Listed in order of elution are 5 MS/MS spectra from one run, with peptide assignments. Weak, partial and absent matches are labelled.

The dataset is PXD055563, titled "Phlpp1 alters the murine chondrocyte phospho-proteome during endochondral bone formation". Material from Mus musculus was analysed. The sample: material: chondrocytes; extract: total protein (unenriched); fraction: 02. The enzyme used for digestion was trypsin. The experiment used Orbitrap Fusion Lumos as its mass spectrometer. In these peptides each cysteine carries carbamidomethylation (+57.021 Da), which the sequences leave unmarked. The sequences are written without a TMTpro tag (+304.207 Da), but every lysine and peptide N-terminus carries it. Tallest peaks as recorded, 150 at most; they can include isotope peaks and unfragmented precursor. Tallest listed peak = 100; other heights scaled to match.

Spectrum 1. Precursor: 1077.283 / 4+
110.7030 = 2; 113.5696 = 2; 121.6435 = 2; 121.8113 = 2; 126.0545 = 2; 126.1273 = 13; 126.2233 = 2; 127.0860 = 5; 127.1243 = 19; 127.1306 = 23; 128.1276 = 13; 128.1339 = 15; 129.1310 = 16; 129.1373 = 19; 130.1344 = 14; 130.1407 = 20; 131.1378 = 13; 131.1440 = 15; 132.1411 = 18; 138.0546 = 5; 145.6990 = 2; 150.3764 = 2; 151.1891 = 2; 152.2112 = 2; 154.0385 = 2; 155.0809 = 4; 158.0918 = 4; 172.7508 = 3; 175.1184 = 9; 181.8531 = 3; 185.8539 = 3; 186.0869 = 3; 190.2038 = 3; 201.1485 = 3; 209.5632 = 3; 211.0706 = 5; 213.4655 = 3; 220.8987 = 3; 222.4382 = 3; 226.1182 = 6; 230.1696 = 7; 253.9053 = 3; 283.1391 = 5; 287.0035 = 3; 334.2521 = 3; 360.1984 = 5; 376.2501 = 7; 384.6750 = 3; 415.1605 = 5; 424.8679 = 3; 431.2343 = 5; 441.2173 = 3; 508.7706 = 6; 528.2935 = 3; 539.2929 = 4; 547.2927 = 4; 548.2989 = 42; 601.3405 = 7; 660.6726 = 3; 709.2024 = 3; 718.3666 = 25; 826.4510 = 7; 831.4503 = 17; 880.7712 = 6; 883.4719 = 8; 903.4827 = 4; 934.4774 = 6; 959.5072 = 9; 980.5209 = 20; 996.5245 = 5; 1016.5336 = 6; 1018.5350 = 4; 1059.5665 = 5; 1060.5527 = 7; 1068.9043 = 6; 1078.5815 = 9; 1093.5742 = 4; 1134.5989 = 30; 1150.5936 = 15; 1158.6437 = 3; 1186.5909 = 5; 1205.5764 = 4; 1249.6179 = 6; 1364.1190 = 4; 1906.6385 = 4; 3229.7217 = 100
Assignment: AGDP[+15.9949]GLQGPAGAP[+15.9949]GEKGEP[+15.9949]GDDGP[+15.9949]SGLDGPPGPQGLAGQR 15% or AGDP[+15.9949]GLQGP[+15.9949]AGAP[+15.9949]GEKGEP[+15.9949]GDDGPSGLDGPPGPQGLAGQR 15% or AGDP[+15.9949]GLQGPAGAP[+15.9949]GEKGEP[+15.9949]GDDGPSGLDGPP[+15.9949]GPQGLAGQR 5%
Precursor neutral mass: 4305.103 Da
Fragment ions under the best match:
m/z 175.1184: y1
m/z 360.1984: y3
m/z 431.2343: y4
m/z 601.3405: y6
m/z 826.4510: y8
m/z 883.4719: y9
m/z 980.5209: y10
m/z 539.2929: y11++
m/z 1134.5989: y12
m/z 1249.6179: y13
m/z 376.2501: b1
m/z 548.2989: b3
m/z 718.3666: b5
m/z 831.4503: b6
m/z 959.5072: b7
m/z 1016.5336: b8
m/z 158.0918: y1-NH3
m/z 1060.5527: y11-NH3
m/z 127.0860: int GP-CO
m/z 155.0809: int GP
m/z 186.0869: int QG
m/z 226.1182: int PQ
m/z 283.1391: int QGP
m/z 126.1273: reporter ion
m/z 127.1243: reporter ion
m/z 127.1306: reporter ion
m/z 128.1276: reporter ion
m/z 128.1339: reporter ion
m/z 129.1310: reporter ion
m/z 129.1373: reporter ion
m/z 130.1344: reporter ion
m/z 130.1407: reporter ion
m/z 131.1378: reporter ion
m/z 131.1440: reporter ion
m/z 132.1411: reporter ion

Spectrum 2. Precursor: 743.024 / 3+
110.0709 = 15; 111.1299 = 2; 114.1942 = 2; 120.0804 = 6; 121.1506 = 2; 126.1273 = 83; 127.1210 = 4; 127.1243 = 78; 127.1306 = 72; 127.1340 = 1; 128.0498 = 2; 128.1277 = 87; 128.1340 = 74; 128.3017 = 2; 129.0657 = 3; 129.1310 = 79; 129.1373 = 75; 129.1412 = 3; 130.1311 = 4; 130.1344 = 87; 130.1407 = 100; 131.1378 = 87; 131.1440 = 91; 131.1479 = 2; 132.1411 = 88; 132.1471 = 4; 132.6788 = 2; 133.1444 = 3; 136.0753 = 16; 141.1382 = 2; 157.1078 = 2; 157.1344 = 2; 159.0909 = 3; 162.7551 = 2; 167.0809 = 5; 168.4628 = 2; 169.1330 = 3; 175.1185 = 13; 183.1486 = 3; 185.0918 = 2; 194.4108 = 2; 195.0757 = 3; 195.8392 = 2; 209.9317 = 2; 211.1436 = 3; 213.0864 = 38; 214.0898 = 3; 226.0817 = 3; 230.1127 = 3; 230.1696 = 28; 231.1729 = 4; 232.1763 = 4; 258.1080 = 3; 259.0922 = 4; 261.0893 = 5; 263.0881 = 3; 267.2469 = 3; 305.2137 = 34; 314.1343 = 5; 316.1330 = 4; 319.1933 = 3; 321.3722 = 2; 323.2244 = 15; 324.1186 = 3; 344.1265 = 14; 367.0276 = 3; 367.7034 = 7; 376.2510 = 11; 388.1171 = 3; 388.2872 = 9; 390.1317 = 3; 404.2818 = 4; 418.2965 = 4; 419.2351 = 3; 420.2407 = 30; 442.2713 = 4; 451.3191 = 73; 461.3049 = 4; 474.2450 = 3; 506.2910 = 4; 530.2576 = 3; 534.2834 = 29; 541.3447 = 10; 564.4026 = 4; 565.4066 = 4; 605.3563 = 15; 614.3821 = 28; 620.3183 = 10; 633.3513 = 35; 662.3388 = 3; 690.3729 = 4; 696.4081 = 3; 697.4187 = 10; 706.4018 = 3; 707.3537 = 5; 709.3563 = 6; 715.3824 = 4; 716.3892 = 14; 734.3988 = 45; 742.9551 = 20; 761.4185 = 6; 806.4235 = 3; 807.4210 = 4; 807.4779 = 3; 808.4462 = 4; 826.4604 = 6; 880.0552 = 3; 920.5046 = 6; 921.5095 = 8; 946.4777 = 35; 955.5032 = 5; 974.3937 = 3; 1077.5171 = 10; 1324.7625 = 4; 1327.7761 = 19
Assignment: N[+0.9840]NVTPDMMEEM[+15.9949]YK 95%
Species: Mus musculus
Precursor neutral mass: 2226.050 Da
Fragment ions:
m/z 451.3191: y1
m/z 614.3821: y2
m/z 761.4185: y3
m/z 420.2407: b1
m/z 534.2834: b2
m/z 633.3513: b3
m/z 734.3988: b4
m/z 946.4777: b6
m/z 1077.5171: b7
m/z 697.4187: y3-CH4SO
m/z 826.4604: y4-CH4SO
m/z 955.5032: y5-CH4SO
m/z 716.3892: b4-H2O
m/z 506.2910: a2
m/z 605.3563: a3
m/z 706.4018: a4
m/z 185.0918: int PD-CO
m/z 213.0864: int PD
m/z 259.0922: int EE
m/z 261.0893: int ME
m/z 263.0881: int MM
m/z 314.1343: int TPD
m/z 344.1265: int PDM
m/z 390.1317: int MEE
m/z 136.0753: immonium Y
m/z 305.2137: whole tag
m/z 126.1273: reporter ion
m/z 127.1210: reporter ion
m/z 127.1243: reporter ion
m/z 127.1306: reporter ion
m/z 127.1340: reporter ion
m/z 128.1277: reporter ion
m/z 128.1340: reporter ion
m/z 129.1310: reporter ion
m/z 129.1373: reporter ion
m/z 129.1412: reporter ion
m/z 130.1311: reporter ion
m/z 130.1344: reporter ion
m/z 130.1407: reporter ion
m/z 131.1378: reporter ion
m/z 131.1440: reporter ion
m/z 131.1479: reporter ion
m/z 132.1411: reporter ion
m/z 132.1471: reporter ion
m/z 133.1444: reporter ion
m/z 214.0898: int PD M+1

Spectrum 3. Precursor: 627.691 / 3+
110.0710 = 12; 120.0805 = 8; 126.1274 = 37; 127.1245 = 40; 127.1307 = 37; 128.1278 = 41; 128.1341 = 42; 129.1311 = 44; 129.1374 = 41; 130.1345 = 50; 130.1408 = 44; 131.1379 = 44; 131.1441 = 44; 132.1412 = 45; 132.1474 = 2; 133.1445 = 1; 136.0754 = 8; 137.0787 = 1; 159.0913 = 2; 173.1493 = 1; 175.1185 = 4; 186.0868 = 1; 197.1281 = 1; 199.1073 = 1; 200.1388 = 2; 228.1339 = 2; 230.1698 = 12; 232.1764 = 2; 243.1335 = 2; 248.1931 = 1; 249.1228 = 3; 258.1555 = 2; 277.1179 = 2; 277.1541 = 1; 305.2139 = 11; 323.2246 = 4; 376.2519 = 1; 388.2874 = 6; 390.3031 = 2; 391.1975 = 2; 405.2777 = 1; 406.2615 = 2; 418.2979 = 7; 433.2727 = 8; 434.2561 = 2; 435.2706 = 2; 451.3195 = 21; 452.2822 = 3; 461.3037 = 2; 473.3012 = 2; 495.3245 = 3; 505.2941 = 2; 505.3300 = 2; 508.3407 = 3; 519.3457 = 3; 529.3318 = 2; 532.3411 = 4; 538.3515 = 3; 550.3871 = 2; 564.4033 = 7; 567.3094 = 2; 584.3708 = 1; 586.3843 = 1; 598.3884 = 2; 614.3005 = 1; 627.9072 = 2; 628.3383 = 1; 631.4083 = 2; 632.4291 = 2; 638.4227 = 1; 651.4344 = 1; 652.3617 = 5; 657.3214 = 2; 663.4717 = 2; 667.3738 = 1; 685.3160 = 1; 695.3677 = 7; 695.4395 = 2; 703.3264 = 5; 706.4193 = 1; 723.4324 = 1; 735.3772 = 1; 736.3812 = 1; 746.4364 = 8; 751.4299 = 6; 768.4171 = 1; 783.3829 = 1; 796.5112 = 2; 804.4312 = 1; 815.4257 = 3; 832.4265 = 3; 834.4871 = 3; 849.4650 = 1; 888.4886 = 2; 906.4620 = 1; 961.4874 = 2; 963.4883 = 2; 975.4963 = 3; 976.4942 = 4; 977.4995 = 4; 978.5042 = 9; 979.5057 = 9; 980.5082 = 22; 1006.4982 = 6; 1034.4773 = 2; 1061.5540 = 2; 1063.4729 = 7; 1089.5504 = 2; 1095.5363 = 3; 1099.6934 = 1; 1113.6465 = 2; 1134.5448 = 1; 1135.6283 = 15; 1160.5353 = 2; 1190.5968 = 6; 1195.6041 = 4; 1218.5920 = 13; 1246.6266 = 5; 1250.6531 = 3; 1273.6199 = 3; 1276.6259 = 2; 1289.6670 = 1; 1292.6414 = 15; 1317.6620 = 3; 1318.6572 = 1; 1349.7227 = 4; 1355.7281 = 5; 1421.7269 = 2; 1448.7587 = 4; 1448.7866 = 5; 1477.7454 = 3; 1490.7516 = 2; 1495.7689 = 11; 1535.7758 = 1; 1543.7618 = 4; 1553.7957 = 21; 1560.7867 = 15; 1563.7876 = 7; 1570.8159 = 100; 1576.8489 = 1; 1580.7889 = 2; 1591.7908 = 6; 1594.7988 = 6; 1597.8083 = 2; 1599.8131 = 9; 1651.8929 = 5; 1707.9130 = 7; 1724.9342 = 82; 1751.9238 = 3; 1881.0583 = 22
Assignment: QVVDSAYEVIK + a sodium ion in place of a proton (+21.982 Da) (site open) 40%
Precursor neutral mass: 1880.051 Da
Fragment ions:
m/z 451.3195: y1
m/z 564.4033: y2
m/z 663.4717: y3
m/z 1113.6465: y7
m/z 1250.6531: y8
m/z 1349.7227: y9
m/z 1448.7866: y10
m/z 433.2727: b1
m/z 532.3411: b2
m/z 631.4083: b3
m/z 768.4171: b4
m/z 1089.5504: b7
m/z 1218.5920: b8
m/z 1317.6620: b9
m/z 505.2941: y6-NH3++
m/z 405.2777: a1
m/z 1061.5540: a7
m/z 1190.5968: a8
m/z 1289.6670: a9
m/z 1881.0583: p
m/z 136.0754: immonium Y
m/z 305.2139: whole tag
m/z 126.1274: reporter ion
m/z 127.1245: reporter ion
m/z 127.1307: reporter ion
m/z 128.1278: reporter ion
m/z 128.1341: reporter ion
m/z 129.1311: reporter ion
m/z 129.1374: reporter ion
m/z 130.1345: reporter ion
m/z 130.1408: reporter ion
m/z 131.1379: reporter ion
m/z 131.1441: reporter ion
m/z 132.1412: reporter ion
m/z 132.1474: reporter ion
m/z 133.1445: reporter ion
m/z 137.0787: immonium Y M+1
m/z 1318.6572: b9 M+1

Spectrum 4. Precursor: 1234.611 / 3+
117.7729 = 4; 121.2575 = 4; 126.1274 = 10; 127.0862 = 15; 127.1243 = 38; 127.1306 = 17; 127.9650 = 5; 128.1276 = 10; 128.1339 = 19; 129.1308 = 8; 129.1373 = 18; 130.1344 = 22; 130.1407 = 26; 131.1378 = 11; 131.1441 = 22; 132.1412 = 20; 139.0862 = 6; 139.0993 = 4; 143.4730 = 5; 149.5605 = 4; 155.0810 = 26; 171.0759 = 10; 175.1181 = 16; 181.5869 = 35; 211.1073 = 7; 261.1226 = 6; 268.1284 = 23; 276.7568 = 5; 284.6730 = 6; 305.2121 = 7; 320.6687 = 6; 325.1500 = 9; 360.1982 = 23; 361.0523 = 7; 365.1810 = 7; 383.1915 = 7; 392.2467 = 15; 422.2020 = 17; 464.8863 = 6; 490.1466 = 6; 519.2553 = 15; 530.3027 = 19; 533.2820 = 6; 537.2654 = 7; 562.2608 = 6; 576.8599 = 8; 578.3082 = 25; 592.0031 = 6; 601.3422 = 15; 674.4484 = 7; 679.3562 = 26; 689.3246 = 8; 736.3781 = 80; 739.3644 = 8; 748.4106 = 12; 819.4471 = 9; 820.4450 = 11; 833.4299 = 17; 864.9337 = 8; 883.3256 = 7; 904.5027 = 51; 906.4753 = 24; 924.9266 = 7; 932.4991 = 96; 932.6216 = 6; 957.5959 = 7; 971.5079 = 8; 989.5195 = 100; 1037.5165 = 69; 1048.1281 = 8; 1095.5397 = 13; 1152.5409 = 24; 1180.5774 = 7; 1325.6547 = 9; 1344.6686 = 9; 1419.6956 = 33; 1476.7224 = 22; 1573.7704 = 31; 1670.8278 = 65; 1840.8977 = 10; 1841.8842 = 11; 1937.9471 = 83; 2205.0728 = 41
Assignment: SGETGPVGPP[+15.9949]GSPGP[+15.9949]PGPP[+15.9949]GPPGPGIDMSAFAGLGQR 20% or SGETGPVGP[+15.9949]PGSPGPP[+15.9949]GPP[+15.9949]GPPGPGIDMSAFAGLGQR 20% or SGETGPVGP[+15.9949]PGSP[+15.9949]GPPGPP[+15.9949]GPPGPGIDMSAFAGLGQR 15%
Precursor neutral mass: 3700.811 Da
Fragment ions under the best match:
m/z 175.1181: y1
m/z 360.1982: y3
m/z 530.3027: y5
m/z 601.3422: y6
m/z 748.4106: y7
m/z 819.4471: y8
m/z 906.4753: y9
m/z 1037.5165: y10
m/z 1152.5409: y11
m/z 1419.6956: y14
m/z 1476.7224: y15
m/z 1573.7704: y16
m/z 1670.8278: y17
m/z 1840.8977: y19
m/z 1937.9471: y20
m/z 2205.0728: y23
m/z 392.2467: b1
m/z 578.3082: b3
m/z 679.3562: b4
m/z 736.3781: b5
m/z 833.4299: b6
m/z 932.4991: b7
m/z 989.5195: b8
m/z 971.5079: b8-H2O
m/z 1325.6547: b12-H2O
m/z 904.5027: a7
m/z 127.0862: int GP-CO
m/z 155.0810: int GP
m/z 171.0759: int P[+15.9949]G
m/z 211.1073: int PP[+15.9949]
m/z 268.1284: int GPP[+15.9949]
m/z 325.1500: int GPP[+15.9949]G
m/z 365.1810: int PGP[+15.9949]P
m/z 383.1915: int PGID
m/z 422.2020: int PGP[+15.9949]PG
m/z 519.2553: int PGP[+15.9949]PGP
m/z 537.2654: int PGPGID
m/z 305.2121: whole tag
m/z 126.1274: reporter ion
m/z 127.1243: reporter ion
m/z 127.1306: reporter ion
m/z 128.1276: reporter ion
m/z 128.1339: reporter ion
m/z 129.1308: reporter ion
m/z 129.1373: reporter ion
m/z 130.1344: reporter ion
m/z 130.1407: reporter ion
m/z 131.1378: reporter ion
m/z 131.1441: reporter ion
m/z 132.1412: reporter ion

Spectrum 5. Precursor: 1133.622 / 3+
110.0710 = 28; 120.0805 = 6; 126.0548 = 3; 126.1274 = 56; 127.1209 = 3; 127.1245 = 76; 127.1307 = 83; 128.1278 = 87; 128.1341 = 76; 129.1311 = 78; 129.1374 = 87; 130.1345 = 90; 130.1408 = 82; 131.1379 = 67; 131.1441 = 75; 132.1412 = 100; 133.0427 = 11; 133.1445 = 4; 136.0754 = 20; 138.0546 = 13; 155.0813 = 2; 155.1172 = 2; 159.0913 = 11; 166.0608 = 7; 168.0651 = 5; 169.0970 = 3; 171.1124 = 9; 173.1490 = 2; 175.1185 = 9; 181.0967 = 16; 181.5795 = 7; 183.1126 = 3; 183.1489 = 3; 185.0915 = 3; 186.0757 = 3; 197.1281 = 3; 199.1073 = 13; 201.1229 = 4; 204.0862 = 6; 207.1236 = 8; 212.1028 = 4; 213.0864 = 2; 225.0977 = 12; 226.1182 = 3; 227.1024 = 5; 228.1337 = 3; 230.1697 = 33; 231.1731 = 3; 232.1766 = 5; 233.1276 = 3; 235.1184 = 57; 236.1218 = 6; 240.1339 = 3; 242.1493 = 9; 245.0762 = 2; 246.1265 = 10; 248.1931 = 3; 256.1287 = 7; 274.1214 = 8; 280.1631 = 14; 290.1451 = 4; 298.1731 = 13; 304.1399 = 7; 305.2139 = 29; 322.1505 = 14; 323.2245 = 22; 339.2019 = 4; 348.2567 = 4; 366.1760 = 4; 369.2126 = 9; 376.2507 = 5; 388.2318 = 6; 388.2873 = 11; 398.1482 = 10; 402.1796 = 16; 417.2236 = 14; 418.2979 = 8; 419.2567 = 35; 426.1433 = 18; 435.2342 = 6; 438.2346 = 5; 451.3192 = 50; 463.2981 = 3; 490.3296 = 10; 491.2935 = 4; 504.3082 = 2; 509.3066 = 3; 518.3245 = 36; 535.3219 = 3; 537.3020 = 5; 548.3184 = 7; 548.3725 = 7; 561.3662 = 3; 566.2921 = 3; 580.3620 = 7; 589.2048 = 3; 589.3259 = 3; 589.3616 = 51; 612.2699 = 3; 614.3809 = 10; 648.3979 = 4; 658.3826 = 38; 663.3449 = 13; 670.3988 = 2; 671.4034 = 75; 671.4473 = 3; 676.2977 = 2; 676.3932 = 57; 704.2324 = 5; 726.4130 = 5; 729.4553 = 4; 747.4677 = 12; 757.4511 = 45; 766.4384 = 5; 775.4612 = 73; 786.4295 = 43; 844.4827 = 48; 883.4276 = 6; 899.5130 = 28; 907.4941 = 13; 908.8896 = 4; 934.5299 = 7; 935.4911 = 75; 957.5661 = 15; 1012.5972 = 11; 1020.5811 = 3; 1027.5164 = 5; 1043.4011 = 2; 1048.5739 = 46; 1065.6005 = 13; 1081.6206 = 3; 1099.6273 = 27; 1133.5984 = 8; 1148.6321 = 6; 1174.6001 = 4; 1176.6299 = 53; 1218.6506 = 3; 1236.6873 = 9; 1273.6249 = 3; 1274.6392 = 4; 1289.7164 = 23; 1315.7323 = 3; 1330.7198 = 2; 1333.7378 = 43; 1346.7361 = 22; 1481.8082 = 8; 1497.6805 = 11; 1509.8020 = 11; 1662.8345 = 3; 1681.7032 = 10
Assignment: NVASVCLQIGYPTVASVPHSIIN[+0.9840]GYK isolated at M+2 90%
Species: Mus musculus
Precursor neutral mass: 3397.844 Da (M+2 peak)
Fragment ions:
m/z 451.3192: y1
m/z 614.3809: y2
m/z 671.4034: y3
m/z 786.4295: y4
m/z 899.5130: y5
m/z 1012.5972: y6
m/z 1099.6273: y7
m/z 1236.6873: y8
m/z 1333.7378: y9
m/z 419.2567: b1
m/z 518.3245: b2
m/z 589.3616: b3
m/z 676.3932: b4
m/z 775.4612: b5
m/z 935.4911: b6
m/z 1048.5739: b7
m/z 1176.6299: b8
m/z 1289.7164: b9
m/z 1346.7361: b10
m/z 1509.8020: b11
m/z 1081.6206: y7-H2O
m/z 1315.7323: y9-H2O
m/z 658.3826: b4-H2O
m/z 757.4511: b5-H2O
m/z 490.3296: a2
m/z 561.3662: a3
m/z 648.3979: a4
m/z 747.4677: a5
m/z 907.4941: a6
m/z 1020.5811: a7
m/z 1148.6321: a8
m/z 1481.8082: a11
m/z 171.1124: int VA
m/z 181.0967: int PT-H2O
m/z 183.1126: int TV-H2O
m/z 197.1281: int VP
m/z 199.1073: int PT
m/z 201.1229: int TV
m/z 207.1236: int PH-CO
m/z 225.0977: int HS
m/z 235.1184: int PH
m/z 242.1493: int LQ
m/z 246.1265: int CL-CO
m/z 274.1214: int CL
m/z 280.1631: int PTV-H2O
m/z 298.1731: int PTV
m/z 304.1399: int PHS-H2O
m/z 322.1505: int PHS
m/z 369.2126: int PTVA
m/z 402.1796: int CLQ
m/z 435.2342: int PHSI
m/z 548.3184: int PHSII
m/z 663.3449: int PHSIIN[+0.9840]
m/z 110.0710: immonium H
m/z 133.0427: immonium C(cam)
m/z 136.0754: immonium Y
m/z 305.2139: whole tag
m/z 126.1274: reporter ion
m/z 127.1209: reporter ion
m/z 127.1245: reporter ion
m/z 127.1307: reporter ion
m/z 128.1278: reporter ion
m/z 128.1341: reporter ion
m/z 129.1311: reporter ion
m/z 129.1374: reporter ion
m/z 130.1345: reporter ion
m/z 130.1408: reporter ion
m/z 131.1379: reporter ion
m/z 131.1441: reporter ion
m/z 132.1412: reporter ion
m/z 133.1445: reporter ion
m/z 236.1218: int PH M+1